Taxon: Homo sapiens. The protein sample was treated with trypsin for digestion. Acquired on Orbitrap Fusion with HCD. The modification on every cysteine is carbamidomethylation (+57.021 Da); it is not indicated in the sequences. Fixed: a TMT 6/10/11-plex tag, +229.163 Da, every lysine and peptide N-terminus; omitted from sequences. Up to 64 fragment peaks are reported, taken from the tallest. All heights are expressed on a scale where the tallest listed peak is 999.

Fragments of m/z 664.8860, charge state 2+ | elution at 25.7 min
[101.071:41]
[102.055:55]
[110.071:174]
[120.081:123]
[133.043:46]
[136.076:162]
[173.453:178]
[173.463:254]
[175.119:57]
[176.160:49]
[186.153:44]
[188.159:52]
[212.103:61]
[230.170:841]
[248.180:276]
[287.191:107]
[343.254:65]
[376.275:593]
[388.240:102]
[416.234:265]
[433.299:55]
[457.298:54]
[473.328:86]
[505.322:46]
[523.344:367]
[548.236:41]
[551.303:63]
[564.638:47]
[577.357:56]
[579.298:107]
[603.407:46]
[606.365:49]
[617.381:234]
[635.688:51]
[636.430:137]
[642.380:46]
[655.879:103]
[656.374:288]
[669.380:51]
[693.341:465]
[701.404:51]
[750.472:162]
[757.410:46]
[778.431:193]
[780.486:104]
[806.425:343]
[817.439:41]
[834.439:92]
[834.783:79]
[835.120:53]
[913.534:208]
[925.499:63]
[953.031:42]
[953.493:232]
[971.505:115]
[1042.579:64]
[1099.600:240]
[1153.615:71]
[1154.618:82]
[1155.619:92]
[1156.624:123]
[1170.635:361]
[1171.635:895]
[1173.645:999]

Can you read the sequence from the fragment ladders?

A neutral mass of 1327.757 Da follows from the precursor at m/z 664.8860 with charge 2+.

For the y series, read from the C-terminus and start from water plus a proton (19.018):
y1 376.275: +357.257 = K(+229.16)
y2 523.344: +147.069 = F
y3 636.430: +113.086 = L/I
y4 750.472: +114.042 = N
y5 913.534: +163.062 = Y
y6 1042.579: +129.045 = E
What remains between the final y ion and the whole peptide (MH+)? 286.19 = G with the terminal +229.16

b series, N-terminal residue first, counted from a proton (1.007):
b1 287.191: +286.184 = G with the terminal +229.16
b2 416.234: +129.043 = E
b3 579.298: +163.064 = Y
b4 693.341: +114.043 = N
b5 806.425: +113.084 = L/I
b6 953.493: +147.068 = F
Delta (MH+ - H2O - last b): 357.26 = K(+229.16)

Match = GEYNIFK, mass (calc.) = 1327.754 Da. Caveat: nothing in these steps tells L from I.

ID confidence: 99%
Fragment assignments: 102.055 [imm(E)]; 120.081 [imm(F)]; 136.076 [imm(Y)]; 230.170 [intact tag]; 287.191 [b1]; 376.275 [y1]; 388.240 [a2]; 416.234 [b2]; 523.344 [y2]; 551.303 [a3]; 579.298 [b3]; 636.430 [y3]; 655.879 [precursor-H2O 2+]; 656.374 [precursor-NH3 2+]; 693.341 [b4]; 750.472 [y4]; 778.431 [a5]; 806.425 [b5]; 913.534 [y5]; 925.499 [a6]; 953.493 [b6]; 1042.579 [y6]